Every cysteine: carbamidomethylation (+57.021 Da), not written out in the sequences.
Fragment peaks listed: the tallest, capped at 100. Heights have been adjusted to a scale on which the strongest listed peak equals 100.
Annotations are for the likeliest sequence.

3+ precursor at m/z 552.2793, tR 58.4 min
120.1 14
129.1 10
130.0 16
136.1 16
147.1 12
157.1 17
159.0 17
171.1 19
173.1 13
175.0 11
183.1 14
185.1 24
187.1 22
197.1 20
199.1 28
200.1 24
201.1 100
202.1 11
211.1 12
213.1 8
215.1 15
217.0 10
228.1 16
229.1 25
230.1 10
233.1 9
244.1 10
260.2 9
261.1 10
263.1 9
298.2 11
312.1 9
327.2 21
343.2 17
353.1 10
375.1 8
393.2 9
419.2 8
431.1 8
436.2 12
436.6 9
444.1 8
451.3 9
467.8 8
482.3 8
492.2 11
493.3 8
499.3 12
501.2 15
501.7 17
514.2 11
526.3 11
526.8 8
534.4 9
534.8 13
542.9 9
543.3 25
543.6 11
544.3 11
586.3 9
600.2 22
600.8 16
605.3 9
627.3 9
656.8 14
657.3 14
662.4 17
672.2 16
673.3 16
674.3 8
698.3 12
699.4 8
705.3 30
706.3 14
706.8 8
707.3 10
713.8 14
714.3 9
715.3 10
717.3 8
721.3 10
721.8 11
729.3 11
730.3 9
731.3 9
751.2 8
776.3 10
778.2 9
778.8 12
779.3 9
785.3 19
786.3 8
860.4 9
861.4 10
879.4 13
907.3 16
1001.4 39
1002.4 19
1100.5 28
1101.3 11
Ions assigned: y1 175.0 | a2 201.1 | b2-H2O 211.1 | b2 229.1 | y2 312.1 | b3 343.2 | y8++ 501.2 | y4 543.3 | y10++ 600.2 | y11++ 656.8 | y5 672.2 | y12++ 713.8 | y6 785.3 | y6 isotope 786.3 | y8 1001.4 | y8 isotope 1002.4 | y9 1100.5 | y9 isotope 1101.3
Putative peptide: DLNLVVSELEACHR
ID confidence: 0.99
Runners-up: none found
Calculated monoisotopic mass: 1653.8145 Da | Precursor mass error: +1.0 ppm | Matched intensity: 29% | Bond coverage: 10 of 13 | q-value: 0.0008 | Neutral mass: 1653.816 Da

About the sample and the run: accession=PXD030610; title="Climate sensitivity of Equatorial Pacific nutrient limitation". The sample: organism: marine plankton community; material: filtered near-surface seawater particles. Digestion enzyme: trypsin. MS used: Orbitrap Fusion. Fragment m/z values are accurate only to about 0.5.